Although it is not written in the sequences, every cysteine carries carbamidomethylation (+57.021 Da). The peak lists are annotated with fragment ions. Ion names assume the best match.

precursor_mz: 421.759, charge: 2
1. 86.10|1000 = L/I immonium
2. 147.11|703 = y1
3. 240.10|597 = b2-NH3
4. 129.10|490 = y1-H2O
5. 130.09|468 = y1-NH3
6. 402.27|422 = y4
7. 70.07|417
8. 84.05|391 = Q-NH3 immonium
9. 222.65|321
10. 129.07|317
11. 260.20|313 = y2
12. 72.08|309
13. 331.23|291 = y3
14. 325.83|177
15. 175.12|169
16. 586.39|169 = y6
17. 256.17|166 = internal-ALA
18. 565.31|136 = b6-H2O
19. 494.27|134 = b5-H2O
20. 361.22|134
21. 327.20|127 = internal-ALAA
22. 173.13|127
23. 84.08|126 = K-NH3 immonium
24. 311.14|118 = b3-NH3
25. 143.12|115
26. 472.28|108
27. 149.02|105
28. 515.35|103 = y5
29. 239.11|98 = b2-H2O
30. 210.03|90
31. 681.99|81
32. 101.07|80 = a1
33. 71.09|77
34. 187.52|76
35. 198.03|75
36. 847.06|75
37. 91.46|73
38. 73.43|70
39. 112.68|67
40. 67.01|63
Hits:
  QQALAALK (99%)
PTMs: none | Monoisotopic mass: 841.5022 Da | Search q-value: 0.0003 | Neutral mass: 841.503 Da

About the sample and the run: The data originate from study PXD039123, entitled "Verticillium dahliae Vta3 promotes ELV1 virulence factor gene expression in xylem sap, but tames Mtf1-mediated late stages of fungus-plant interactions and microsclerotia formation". Source species: Verticillium dahliae JR2. Recorded for this sample: strain: JR2; material: mycelium; medium: potato dextrose medium; time: 5 days growth; extract: GFP-Trap pull-down eluate. The proteins were cleaved with trypsin. The instrument in this experiment was Q Exactive HF. These are deconvoluted peaks, so an ion of higher charge, the precursor included, can appear at its 1+ m/z.